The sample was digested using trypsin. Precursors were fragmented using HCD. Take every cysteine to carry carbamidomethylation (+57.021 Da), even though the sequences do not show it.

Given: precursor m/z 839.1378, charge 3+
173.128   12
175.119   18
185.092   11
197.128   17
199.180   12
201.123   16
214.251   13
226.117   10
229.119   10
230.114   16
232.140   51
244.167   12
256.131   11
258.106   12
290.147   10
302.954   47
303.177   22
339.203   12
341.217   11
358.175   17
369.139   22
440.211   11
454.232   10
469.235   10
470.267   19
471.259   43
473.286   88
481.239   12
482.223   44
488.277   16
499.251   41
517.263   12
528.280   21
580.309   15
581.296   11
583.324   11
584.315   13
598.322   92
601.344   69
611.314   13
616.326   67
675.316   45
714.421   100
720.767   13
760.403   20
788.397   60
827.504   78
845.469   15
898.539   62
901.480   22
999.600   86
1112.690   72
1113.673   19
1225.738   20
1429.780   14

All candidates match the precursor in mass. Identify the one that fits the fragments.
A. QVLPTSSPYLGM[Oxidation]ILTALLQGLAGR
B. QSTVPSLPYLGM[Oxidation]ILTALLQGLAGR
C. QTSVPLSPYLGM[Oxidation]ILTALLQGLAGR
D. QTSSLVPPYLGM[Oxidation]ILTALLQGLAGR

D, that is, QTSSLVPPYLGM[Oxidation]ILTALLQGLAGR. Matches (b and y ions) = 11 for A, 10 for B, 11 for C and 13 for D.

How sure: 99%
Marked peaks: {"int(SL-28)": 173.13, "y1": 175.12, "int(VP)": 197.13, "int(SL)": 201.12, "b2": 230.11, "y2": 232.14, "y3": 303.18, "int(PPY)": 358.18, "int(PPYL)": 471.26, "y5": 473.29, "b5-18": 499.25, "b5": 517.26, "int(PPYLG)": 528.28, "y6-17": 584.32, "b6-18": 598.32, "y6": 601.34, "b6": 616.33, "int(PPYLGM[Oxidation])": 675.32, "y7": 714.42, "y8": 827.50, "y9": 898.54, "y10": 999.60, "y11": 1112.69}